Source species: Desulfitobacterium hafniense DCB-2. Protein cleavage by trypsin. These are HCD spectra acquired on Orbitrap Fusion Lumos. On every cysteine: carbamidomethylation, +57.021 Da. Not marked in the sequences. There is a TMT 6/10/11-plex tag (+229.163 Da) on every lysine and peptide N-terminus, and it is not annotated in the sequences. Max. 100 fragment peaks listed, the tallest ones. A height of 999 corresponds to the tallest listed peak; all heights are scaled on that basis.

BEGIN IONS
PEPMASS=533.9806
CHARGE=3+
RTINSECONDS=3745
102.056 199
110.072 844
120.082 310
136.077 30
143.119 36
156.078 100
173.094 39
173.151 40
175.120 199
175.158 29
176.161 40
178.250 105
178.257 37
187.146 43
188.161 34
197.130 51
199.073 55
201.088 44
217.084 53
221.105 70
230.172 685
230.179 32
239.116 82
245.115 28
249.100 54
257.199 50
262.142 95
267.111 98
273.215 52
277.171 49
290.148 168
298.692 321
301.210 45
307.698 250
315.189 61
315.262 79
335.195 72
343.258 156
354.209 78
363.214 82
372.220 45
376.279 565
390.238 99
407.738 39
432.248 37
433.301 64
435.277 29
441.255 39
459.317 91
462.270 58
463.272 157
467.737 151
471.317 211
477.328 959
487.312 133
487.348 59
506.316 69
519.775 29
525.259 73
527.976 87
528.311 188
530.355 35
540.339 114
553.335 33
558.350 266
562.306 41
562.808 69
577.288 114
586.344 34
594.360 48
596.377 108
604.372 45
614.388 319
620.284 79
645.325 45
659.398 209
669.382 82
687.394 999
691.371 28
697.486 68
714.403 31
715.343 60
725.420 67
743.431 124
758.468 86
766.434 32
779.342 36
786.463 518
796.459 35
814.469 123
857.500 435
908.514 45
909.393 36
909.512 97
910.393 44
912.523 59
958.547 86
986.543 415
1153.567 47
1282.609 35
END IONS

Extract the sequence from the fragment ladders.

For the precursor at m/z 533.9806 in charge state 3+, the neutral mass is 1598.920 Da.

y series read C-terminus first; origin at water plus a proton (19.018):
y1 376.279: +357.261 = K(+229.16)
y2 477.328: +101.049 = T
y3 614.388: +137.060 = H
y4 743.431: +129.043 = E
y5 814.469: +71.038 = A
Delta (MH+ - last y): 785.46 = an unassigned stretch

From a start of one proton (1.007), the b ions read from the N-terminal end:
b1 343.258: +342.251 = L/I with the terminal +229.16
b2 471.317: +128.059 = Q
b3 558.350: +87.033 = S
b4 687.394: +129.044 = E
b5 786.463: +99.069 = V
b6 857.500: +71.037 = A
b7 986.543: +129.043 = E
The gap from the last b ion to the whole peptide (MH+, less water) is 595.37, which corresponds to an unassigned stretch

IQSEVAEHTK matches; calculated mass 1598.903 Da. The mass differences alone cannot distinguish L from I.

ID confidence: 0.99
Annotated peaks: 376.279 y1; 477.328 y2; 614.388 y3; 307.698 y3++; 743.431 y4; 372.220 y4++; 814.469 y5; 407.738 y5++; 343.258 b1; 471.317 b2; 558.350 b3; 687.394 b4; 786.463 b5; 857.500 b6; 986.543 b7; 562.306 b8++; 459.317 y2-H2O; 596.377 y3-H2O; 298.692 y3-H2O++; 725.420 y4-H2O; 363.214 y4-H2O++; 796.459 y5-H2O; 540.339 b3-H2O; 669.382 b4-H2O; 315.262 a1; 530.355 a3; 659.398 a4; 758.468 a5; 958.547 a7; 527.976 prec-H2O+++; 173.094 int(AE-CO); 199.073 int(SE-H2O); 201.088 int(AE); 217.084 int(SE); 221.105 int(HT-H2O); 239.116 int(HT); 249.100 int(EH-H2O); 267.111 int(EH); 102.056 imm E; 110.072 imm H; 230.172 tag ion